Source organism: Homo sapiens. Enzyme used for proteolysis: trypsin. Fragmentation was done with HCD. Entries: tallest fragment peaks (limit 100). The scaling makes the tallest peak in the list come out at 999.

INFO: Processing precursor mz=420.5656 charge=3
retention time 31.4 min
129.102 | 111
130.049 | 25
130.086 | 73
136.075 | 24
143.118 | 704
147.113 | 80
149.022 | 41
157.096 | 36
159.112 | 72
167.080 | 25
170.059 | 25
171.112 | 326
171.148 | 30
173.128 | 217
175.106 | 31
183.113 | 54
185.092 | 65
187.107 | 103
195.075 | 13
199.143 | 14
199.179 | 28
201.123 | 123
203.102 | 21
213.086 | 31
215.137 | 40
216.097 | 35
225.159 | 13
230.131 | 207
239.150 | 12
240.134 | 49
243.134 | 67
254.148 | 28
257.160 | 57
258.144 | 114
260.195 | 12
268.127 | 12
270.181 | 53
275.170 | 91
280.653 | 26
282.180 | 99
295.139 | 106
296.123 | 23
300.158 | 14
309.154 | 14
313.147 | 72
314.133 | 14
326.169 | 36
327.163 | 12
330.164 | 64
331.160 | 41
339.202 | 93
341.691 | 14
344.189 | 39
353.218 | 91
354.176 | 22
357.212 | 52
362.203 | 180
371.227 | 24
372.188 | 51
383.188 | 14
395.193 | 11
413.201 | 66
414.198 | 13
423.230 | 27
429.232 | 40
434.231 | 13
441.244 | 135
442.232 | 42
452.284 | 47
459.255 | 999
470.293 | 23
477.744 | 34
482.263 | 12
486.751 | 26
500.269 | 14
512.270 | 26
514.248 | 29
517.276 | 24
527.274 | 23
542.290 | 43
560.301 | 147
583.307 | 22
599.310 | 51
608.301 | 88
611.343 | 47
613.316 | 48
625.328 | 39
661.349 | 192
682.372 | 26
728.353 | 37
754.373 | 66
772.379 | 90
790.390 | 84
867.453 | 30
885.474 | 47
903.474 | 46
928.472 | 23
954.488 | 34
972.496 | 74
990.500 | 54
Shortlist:
#1 AVVSLETTPSQK	confident, 99%
Mods: none
Monoisotopic mass: 1258.6769 Da
Mass error: -1.5 ppm
Share of listed intensity explained: 77%
Bond coverage: 10 of 11
Protein match: Phospholipase A and acyltransferase 5 (PLAAT5, Q96KN8)
Position in protein: 93-104
Residues whose order the peaks leave open: A1-V2
Explained peaks:
- y1-H2O, 129.102
- y1-NH3, 130.086
- a2, 143.118
- y1, 147.113
- int PS-CO, 157.096
- int VS-CO, 159.112
- int PS-H2O, 167.080
- b2, 171.112
- int VV-CO, 171.148
- int SL-CO, 173.128
- int TT-CO, 175.106
- int SL-H2O, 183.113
- int PS, 185.092
- int VS, 187.107
- int VV, 199.143
- int SL, 201.123
- int TT, 203.102
- int LE-CO, 215.137
- int SQ, 216.097
- y4(2+), 230.131
- int LE, 243.134
- y2-H2O, 257.160
- y2-NH3, 258.144
- b3, 270.181
- y2, 275.170
- y5(2+), 280.653
- int PSQ-H2O, 295.139
- int PSQ, 313.147
- int SLE, 330.164
- b4-H2O, 339.202
- y3-H2O, 344.189
- b4, 357.212
- y3, 362.203
- int TPSQ, 414.198
- int VSLE, 429.232
- y4-H2O, 441.244
- y4-NH3, 442.232
- b5-H2O, 452.284
- y4, 459.255
- b5, 470.293
- y9-H2O(2+), 486.751
- y5-H2O, 542.290
- y5, 560.301
- y6, 661.349
- b7-H2O, 682.372
- y7-H2O, 772.379
- y7, 790.390
- y8, 903.474
- y9-H2O, 972.496
- y9, 990.500